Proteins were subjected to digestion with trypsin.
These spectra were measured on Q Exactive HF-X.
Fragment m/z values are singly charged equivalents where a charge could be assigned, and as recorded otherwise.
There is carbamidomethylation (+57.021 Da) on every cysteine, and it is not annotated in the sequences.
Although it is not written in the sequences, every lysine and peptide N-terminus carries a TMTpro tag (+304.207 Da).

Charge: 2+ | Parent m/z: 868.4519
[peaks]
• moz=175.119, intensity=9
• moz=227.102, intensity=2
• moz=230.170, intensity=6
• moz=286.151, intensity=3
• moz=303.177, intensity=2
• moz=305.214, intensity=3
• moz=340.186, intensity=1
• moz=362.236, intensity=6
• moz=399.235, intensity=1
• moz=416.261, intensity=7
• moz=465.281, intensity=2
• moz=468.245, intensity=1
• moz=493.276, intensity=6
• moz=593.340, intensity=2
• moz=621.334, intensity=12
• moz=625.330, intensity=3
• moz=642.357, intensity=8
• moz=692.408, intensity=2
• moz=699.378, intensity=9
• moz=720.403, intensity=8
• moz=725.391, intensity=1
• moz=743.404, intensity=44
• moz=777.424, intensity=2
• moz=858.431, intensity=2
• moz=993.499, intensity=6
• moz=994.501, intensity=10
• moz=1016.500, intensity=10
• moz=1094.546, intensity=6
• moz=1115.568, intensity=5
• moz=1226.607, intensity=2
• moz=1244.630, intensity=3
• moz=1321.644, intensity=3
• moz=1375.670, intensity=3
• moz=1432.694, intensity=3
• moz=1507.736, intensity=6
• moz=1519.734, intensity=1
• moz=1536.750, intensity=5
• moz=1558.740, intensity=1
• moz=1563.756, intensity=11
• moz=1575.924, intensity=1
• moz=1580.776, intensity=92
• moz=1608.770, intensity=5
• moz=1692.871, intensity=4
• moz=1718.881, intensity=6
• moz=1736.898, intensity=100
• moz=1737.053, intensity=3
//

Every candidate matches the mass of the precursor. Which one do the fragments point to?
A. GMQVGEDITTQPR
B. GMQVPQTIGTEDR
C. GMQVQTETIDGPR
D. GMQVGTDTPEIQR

The answer is D. Number of matched b and y ions: 8 for A, 7 for B, 7 for C and 15 for D.

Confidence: 0.99
Matched peaks: y6 (743.40); b3 (621.33); y9 (1016.50); y1 (175.12); b4 (720.40); y5 (642.36); y3 (416.26); b8 (1094.55); b7 (993.50); b2 (493.28); b1 (362.24); y10 (1115.57); intact tag (305.21); y5-17 (625.33); y2-17 (286.15); a4 (692.41); a2 (465.28); a3 (593.34); y2 (303.18); y11-17 (1226.61); b5 (777.42); y7 (858.43); y6-18 (725.39); y3-17 (399.24); int PEI (340.19); int PEIQ (468.25)